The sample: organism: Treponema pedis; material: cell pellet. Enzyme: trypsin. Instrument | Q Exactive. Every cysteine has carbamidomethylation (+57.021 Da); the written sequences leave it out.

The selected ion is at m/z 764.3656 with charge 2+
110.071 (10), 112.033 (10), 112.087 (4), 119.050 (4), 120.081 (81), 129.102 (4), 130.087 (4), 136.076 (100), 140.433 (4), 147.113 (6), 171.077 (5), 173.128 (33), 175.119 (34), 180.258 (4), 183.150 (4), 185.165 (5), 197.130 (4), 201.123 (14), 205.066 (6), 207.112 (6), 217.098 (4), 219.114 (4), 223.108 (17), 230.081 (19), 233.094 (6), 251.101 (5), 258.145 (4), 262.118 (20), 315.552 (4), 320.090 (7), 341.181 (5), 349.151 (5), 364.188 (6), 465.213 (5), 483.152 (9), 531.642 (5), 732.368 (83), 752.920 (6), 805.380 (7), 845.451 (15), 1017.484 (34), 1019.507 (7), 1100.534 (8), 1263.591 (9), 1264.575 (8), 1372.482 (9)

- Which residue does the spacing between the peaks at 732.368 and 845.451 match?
  Gap: 113.083 | Match: leucine or isoleucine (L/I) | Residue mass: 113.084

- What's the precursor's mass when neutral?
  1526.717 Da. Working: subtract the proton mass 1.00728 from the m/z, then multiply by 2.

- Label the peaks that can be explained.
  y1 = 175.119, y6 = 732.368, y7 = 845.451, b2 = 201.123, b3 = 364.188, y10-64 = 1100.534, a2 = 173.128, int M[Oxidation]G = 205.066, int MT = 233.094, int M[Oxidation]GD = 320.090, int YM[Oxidation]GD = 483.152, imm(R-17) = 112.087, imm(Y) = 136.076

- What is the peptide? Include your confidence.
  * SIYM[Oxidation]GDIPLMTDR (99%)

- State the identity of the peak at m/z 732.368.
  At m/z 732.368: y6, corresponding to the last 6 residues (PLMTDR), charge 1+.

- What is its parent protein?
  DNA-directed RNA polymerase subunit beta (rpoB, S6A7Z5, Treponema pedis), residues 139 to 151.

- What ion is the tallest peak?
  The ion imm(Y) gives the peak at m/z 136.076; it corresponds to the immonium ion of tyrosine.

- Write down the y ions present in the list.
  y1, y6 and y7.